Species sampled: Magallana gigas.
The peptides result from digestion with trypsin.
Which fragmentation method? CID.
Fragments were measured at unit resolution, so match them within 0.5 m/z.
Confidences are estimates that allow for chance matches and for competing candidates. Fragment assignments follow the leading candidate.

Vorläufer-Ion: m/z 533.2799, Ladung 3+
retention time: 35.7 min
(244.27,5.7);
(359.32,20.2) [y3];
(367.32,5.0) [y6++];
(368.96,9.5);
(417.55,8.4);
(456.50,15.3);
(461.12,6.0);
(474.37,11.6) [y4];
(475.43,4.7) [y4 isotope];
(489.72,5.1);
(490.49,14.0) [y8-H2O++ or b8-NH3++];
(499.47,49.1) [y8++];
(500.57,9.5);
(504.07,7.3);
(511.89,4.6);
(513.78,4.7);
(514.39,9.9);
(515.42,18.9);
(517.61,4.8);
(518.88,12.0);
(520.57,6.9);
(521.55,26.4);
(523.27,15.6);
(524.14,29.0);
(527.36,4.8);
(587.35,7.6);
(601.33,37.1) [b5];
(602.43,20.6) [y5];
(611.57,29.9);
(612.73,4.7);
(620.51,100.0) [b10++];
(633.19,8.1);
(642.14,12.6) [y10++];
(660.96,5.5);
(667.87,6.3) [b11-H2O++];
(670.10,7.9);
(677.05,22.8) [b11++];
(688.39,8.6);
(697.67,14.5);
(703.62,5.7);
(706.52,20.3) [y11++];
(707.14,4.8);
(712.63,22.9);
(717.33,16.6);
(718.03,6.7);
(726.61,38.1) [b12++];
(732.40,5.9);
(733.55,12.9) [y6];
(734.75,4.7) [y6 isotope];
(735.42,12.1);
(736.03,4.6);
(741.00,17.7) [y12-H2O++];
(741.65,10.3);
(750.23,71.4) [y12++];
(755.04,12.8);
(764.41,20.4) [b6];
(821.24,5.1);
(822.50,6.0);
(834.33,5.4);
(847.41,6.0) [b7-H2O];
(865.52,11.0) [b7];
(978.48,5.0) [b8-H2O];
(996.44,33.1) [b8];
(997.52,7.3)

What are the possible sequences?
VSEREYTMKDLVK 99%